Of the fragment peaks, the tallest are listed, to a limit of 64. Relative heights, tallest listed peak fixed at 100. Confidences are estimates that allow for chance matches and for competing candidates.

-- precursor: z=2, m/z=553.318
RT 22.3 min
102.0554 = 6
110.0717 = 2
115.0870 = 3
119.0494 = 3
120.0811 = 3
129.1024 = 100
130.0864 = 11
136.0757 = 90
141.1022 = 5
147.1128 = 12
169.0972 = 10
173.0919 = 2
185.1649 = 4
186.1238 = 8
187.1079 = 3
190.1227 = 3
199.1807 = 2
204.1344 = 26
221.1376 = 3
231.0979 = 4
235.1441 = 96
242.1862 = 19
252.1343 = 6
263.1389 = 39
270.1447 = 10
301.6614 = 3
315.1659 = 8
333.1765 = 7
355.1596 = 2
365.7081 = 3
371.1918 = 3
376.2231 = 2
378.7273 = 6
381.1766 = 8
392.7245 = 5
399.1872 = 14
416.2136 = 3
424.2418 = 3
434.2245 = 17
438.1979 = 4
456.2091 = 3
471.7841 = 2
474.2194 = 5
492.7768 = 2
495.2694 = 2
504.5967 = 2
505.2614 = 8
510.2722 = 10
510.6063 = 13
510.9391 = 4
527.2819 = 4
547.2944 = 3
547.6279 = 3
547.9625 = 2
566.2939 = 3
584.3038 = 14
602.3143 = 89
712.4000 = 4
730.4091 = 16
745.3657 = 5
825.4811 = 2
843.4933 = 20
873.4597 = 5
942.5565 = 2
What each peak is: 102.0554 Imm-E; 129.1024 y1-H2O+; 130.0864 y1-NH3+; 136.0757 Imm-Y; 141.1022 internal PA-CO; 147.1128 y1+; 169.0972 internal PA; 173.0919 internal AT; 186.1238 y2-H2O+; 187.1079 y2-NH3+; 204.1344 y2+; 231.0979 internal TE; 235.1441 a2+; 242.1862 internal LK; 252.1343 internal PAT-H2O; 263.1389 b2+; 270.1447 internal PAT; 301.6614 y6++; 315.1659 y3-H2O+; 333.1765 y3+; 365.7081 y7++; 376.2231 b3+; 399.1872 internal PATE; 416.2136 y4-H2O+; 434.2245 y4+; 456.2091 internal PATEG; 471.7841 y9++; 505.2614 y5+; 584.3038 y6-H2O+; 602.3143 y6+; 712.4000 y7-H2O+; 730.4091 y7+; 825.4811 y8-H2O+; 843.4933 y8+; 942.5565 y9+
Likeliest peptide: YVLKPATEGK - 0.99
PTMs: none | Elemental formula: C51H84N12O15 | Explained intensity: 85% | Bonds covered: 9 of 9 | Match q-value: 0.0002 | Protein match: ATPase family AAA domain-containing protein 3A (Atad3a, Q925I1) | Position in protein: 491-500 | Observed mass: 1104.621 Da | Order not fixed by the main ion series: none

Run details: Organism of origin: Mus musculus. Sample conditions: fraction: SAX fraction pH 11. Protease for the digest: trypsin. Fragmentation type: HCD.